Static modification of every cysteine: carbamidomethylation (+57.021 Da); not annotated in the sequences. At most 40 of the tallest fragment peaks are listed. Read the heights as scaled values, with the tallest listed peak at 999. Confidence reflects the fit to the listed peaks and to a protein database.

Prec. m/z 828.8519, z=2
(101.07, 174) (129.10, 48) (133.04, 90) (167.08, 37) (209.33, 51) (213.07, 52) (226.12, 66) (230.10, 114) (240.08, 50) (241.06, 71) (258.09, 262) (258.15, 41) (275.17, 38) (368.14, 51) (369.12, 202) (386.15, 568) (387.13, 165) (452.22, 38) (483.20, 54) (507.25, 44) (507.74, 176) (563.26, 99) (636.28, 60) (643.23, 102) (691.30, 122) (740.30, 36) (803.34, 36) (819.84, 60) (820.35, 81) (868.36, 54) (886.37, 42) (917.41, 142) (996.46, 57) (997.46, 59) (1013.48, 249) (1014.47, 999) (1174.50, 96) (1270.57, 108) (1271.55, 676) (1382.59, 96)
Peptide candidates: {"CPQPCPPQQ(+0.98)CQQK": 0.70, "CPQPCPPQ(+0.98)QCQQK": 0.25}
Precursor neutral mass: 1655.689 Da
Ion assignments, taking the likeliest candidate: y_8 = 1014.47 | y_10 = 1271.55 | b_3 = 386.15 | b_2 = 258.09 | b_3-NH3 = 369.12 | y_8(2+) = 507.74 | imm Q = 101.07 | y_7 = 917.41 | a_2 = 230.10 | b_5 = 643.23 | y_4 = 563.26 | y_11-NH3 = 1382.59 | y_9 = 1174.50 | a_1 = 133.04 | parent-H2O(2+) 13C = 820.35 | int PQ = 226.12 | y_10(2+) = 636.28 | parent-H2O(2+) = 819.84 | b_4 = 483.20 | b_3-H2O = 368.14 | b_2-H2O = 240.08 | y_1-H2O = 129.10 | y_2-NH3 = 258.15 | int PPQQ(+0.98) = 452.22 | y_2 = 275.17 | y_6-NH3 = 803.34 | int PPQQ(+0.98)CQ = 740.30

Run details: Derived from Homo sapiens. The sample: material: stimulated saliva; extract: LysC and trypsin digest; method: nano-LC C18 reversed phase, Q Exactive HF, top12 DDA HCD. Peptides were generated by digestion with trypsin. Dissociation method: HCD.